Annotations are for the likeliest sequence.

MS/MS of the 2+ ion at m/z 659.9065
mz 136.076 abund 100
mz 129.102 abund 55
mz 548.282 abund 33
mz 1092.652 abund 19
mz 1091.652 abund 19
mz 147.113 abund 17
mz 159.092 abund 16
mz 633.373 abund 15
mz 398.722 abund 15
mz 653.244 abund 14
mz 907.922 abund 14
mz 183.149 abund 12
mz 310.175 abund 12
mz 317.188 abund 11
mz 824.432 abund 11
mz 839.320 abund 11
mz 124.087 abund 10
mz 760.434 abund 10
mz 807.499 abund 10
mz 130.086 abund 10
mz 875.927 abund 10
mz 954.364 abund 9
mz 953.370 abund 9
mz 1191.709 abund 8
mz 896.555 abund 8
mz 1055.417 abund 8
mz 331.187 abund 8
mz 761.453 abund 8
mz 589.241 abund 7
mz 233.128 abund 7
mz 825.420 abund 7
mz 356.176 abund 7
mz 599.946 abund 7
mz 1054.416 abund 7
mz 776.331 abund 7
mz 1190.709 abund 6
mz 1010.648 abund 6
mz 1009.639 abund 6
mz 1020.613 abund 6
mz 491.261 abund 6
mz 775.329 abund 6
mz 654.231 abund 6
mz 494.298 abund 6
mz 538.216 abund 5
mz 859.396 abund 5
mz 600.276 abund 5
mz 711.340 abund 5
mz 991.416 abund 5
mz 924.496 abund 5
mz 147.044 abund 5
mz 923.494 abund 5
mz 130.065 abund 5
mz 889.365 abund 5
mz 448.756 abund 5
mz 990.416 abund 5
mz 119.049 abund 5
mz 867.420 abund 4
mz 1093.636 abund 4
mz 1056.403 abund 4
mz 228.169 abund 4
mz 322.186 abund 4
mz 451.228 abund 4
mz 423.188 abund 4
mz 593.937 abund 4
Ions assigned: y1+ 147.113 | y2+ 310.175 | y4+ 494.298 | y7+ 807.499 | y9+ 1020.613 | y10+ 1091.652 | y11+ 1190.709 | b2+ 228.169 | b9+ 896.555 | b10+ 1009.639 | y1-H2O+ 129.102 | y1-NH3+ 130.086 | imm. Y 136.076 | b10+ M+1 1010.648 | y10+ M+1 1092.652 | y11+ M+1 1191.709
Proposed peptide: KVANVSLLALYK
Reliability: 0.99
Mods: none; Monoisotopic mass: 1317.8020 Da; Precursor mass error: -2.7 ppm; Backbone bonds with an ion: 8 of 11; Protein match: Small ribosomal subunit protein uS12 (RPS23, P62266); Neutral mass: 1317.798 Da

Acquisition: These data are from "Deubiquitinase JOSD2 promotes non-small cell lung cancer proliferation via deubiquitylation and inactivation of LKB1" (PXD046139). The sample was taken from Homo sapiens. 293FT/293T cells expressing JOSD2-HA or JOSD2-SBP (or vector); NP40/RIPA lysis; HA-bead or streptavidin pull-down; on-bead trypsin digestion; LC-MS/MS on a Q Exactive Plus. Recorded for this sample: material: cell lysate affinity pull-down. The peptides come from proteins digested with trypsin. MS/MS on Q Exactive Plus, fragmentation by HCD.